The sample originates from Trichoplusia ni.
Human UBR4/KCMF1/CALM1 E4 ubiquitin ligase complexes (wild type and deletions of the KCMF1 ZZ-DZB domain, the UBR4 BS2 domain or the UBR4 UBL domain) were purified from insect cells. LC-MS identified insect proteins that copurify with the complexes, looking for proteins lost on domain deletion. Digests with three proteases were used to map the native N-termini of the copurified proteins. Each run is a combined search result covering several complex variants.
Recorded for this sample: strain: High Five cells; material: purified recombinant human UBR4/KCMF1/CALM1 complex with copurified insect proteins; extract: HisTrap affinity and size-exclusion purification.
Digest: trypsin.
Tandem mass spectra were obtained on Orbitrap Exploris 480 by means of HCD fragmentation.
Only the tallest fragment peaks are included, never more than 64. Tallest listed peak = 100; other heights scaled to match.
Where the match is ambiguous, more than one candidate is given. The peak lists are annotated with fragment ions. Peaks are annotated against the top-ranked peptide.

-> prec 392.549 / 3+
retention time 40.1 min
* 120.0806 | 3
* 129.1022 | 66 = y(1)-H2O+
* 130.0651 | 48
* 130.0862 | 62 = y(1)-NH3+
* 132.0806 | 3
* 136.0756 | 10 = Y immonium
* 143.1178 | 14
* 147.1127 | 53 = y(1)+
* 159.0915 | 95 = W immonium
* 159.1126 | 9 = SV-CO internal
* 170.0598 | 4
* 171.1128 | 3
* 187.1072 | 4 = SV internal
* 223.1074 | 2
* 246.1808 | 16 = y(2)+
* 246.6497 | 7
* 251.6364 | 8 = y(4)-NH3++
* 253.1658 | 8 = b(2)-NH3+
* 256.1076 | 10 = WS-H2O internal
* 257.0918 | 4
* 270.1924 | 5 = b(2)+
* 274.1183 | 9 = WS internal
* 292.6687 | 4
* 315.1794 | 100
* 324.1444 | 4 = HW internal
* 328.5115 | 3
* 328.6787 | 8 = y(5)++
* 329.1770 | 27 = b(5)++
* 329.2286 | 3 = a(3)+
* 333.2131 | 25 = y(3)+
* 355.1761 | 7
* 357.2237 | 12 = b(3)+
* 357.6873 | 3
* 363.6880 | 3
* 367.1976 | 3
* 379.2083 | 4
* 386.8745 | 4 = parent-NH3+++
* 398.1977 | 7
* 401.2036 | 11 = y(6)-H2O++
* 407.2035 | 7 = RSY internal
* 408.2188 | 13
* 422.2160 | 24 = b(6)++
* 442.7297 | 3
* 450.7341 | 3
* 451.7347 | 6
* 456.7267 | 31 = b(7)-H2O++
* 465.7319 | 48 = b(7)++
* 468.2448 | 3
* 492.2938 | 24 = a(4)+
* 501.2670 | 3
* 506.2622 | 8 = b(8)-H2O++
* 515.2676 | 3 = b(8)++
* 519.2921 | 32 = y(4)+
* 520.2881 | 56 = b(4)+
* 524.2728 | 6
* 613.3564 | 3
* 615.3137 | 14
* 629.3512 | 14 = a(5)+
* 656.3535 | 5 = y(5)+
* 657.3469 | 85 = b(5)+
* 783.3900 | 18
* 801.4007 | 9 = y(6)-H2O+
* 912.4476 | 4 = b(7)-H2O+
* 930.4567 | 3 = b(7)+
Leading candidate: LRSYHWSVK (0.99)
Modifications: none
Explained intensity: 73%
Backbone bonds with an ion: 7 of 8
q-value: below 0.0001
Organism: Trichoplusia ni
Order not shown by the fragments: L1-R2